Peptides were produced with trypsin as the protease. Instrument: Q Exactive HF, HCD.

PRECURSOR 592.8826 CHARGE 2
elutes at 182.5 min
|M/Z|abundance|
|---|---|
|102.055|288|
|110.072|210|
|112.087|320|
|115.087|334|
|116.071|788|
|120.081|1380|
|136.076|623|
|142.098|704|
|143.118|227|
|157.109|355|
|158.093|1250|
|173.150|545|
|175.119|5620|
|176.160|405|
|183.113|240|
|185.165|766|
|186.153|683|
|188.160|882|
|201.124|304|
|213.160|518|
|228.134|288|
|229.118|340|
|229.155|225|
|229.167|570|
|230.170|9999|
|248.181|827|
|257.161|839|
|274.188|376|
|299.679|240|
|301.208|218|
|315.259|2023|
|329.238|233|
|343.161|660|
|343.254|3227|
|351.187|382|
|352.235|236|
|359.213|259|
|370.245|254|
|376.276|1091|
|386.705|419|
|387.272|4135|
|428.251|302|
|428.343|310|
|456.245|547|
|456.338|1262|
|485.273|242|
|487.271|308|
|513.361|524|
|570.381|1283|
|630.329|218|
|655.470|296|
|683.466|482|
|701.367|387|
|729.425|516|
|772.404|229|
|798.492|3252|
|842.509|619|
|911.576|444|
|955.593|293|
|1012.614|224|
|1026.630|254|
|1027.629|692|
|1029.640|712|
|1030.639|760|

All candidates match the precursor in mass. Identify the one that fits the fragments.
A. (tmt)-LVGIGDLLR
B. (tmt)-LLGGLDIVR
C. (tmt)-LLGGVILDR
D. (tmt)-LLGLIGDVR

Pick B, (tmt)-LLGGLDIVR. The counts of b and y ions that match are 3 for A, 12 for B, 7 for C and 8 for D.

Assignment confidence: very strong, 99%
Fragment annotation: 230.170 tag ion, 175.119 y1, 387.272 y3, 798.492 b6, 343.254 b1, 315.259 a1, 570.381 b4, 456.338 b2, 158.093 y1-NH3, 257.161 y2-NH3, 185.165 internal IV-CO, 343.161 internal GGLD, 842.509 y8, 513.361 b3, 213.160 internal IV, 729.425 y7, 683.466 b5, 911.576 b7, 274.188 y2, 157.109 y1-H2O, 229.118 internal LD, 112.087 imm(R-NH3), 428.343 a2, 201.124 internal LD-CO, 655.470 a5, 228.134 internal LGG, 370.245 y3-NH3, 485.273 y4-NH3, 299.679 y5-NH3++